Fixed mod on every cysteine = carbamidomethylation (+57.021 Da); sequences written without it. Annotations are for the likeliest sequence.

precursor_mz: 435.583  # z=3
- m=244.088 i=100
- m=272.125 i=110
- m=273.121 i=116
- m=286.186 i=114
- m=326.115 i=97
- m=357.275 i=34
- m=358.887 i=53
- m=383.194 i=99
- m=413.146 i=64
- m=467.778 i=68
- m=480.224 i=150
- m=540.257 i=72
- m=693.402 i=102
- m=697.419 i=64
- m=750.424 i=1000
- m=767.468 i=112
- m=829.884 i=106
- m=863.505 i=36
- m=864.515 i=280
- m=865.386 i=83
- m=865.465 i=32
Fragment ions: int VDG 272.13, y2-NH3 286.19, y9++ 467.78, y6 693.40, y7 750.42, y8 863.51
Assignment: VVDGALGGSFVKR
ID confidence: 90%
Modifications: none
Calculated mass: 1303.7248 Da
Stretches of unproven order: V1-G4, G8-R13

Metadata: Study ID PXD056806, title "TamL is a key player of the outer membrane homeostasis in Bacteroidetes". Species sampled: Flavobacterium johnsoniae. The sample: medium: CYE medium. The sample was digested using trypsin. Which instrument? timsTOF Pro.